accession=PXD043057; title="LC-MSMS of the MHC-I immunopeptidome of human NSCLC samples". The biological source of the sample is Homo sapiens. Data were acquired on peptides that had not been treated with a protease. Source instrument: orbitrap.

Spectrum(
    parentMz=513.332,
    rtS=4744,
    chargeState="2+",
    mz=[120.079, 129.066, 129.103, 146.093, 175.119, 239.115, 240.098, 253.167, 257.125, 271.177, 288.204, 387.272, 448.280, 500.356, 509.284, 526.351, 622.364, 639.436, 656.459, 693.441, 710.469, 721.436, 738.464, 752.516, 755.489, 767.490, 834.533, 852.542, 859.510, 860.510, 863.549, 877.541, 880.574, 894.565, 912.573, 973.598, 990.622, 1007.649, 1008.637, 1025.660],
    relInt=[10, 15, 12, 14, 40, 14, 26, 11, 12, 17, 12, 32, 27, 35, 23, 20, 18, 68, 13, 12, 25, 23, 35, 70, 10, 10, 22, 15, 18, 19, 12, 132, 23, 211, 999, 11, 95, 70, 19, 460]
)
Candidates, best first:
1. QQLRLVRI	99%
Explained intensity: 46%; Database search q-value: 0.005; Residues the ladder does not order: none
Peak identities: [(239.115, "b2-H2O"), (240.098, "b2-NH3"), (257.125, "b2"), (271.177, "y2-NH3"), (288.204, "y2"), (387.272, "y3"), (500.356, "y4"), (509.284, "b4-NH3"), (622.364, "b5-NH3"), (639.436, "y5-NH3"), (656.459, "y5"), (710.469, "a6"), (721.436, "b6-NH3"), (738.464, "b6"), (752.516, "y6-NH3"), (877.541, "b7-NH3"), (880.574, "y7-NH3"), (894.565, "b7"), (1025.660, "precursor")]